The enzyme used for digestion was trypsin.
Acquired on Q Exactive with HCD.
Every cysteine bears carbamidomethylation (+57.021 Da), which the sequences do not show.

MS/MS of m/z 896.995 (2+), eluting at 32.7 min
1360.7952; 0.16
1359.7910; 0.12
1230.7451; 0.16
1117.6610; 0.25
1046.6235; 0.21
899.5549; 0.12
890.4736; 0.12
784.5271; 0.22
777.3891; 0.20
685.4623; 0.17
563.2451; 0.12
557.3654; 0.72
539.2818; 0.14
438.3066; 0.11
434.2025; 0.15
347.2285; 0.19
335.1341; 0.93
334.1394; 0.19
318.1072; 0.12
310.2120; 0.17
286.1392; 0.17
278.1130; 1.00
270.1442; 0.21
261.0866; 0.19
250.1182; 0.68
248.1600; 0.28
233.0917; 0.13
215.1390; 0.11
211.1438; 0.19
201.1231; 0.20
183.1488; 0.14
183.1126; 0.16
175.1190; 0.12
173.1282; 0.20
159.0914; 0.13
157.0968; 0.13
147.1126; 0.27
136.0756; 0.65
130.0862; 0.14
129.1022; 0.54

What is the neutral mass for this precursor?
Multiplying (m/z − 1.00728) by 2 gives a neutral mass of 1791.975 Da.

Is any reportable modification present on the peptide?
No reportable modification.

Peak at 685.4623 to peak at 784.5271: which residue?
For a gap of 99.0648, the match is valine (V), with residue mass 99.0684.

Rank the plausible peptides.
NYGVELAFDVKPIVTK
How sure: firm

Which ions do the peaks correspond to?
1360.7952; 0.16 y12+i
1359.7910; 0.12 y12
1230.7451; 0.16 y11
1117.6610; 0.25 y10
1046.6235; 0.21 y9
899.5549; 0.12 y8
890.4736; 0.12 unassigned
784.5271; 0.22 y7
777.3891; 0.20 unassigned
685.4623; 0.17 y6
563.2451; 0.12 b5
557.3654; 0.72 y5
539.2818; 0.14 unassigned
438.3066; 0.11 int. VKPI
434.2025; 0.15 b4
347.2285; 0.19 y3
335.1341; 0.93 b3
334.1394; 0.19 int. AFD
318.1072; 0.12 b3-NH3
310.2120; 0.17 int. PIV
286.1392; 0.17 int. GVE
278.1130; 1.00 b2
270.1442; 0.21 unassigned
261.0866; 0.19 b2-NH3
250.1182; 0.68 a2
248.1600; 0.28 y2
233.0917; 0.13 unassigned
215.1390; 0.11 unassigned
211.1438; 0.19 int. PI
201.1231; 0.20 int. VT
183.1488; 0.14 int. PI-CO
183.1126; 0.16 int. VT-H2O
175.1190; 0.12 unassigned
173.1282; 0.20 int. VT-CO
159.0914; 0.13 unassigned
157.0968; 0.13 int. GV
147.1126; 0.27 y1
136.0756; 0.65 imm. Y
130.0862; 0.14 y1-NH3
129.1022; 0.54 y1-H2O

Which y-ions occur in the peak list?
y1, y2, y3, y5, y6, y7, y8, y9, y10, y11 and y12.

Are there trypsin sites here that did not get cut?
Missed cleavages: none.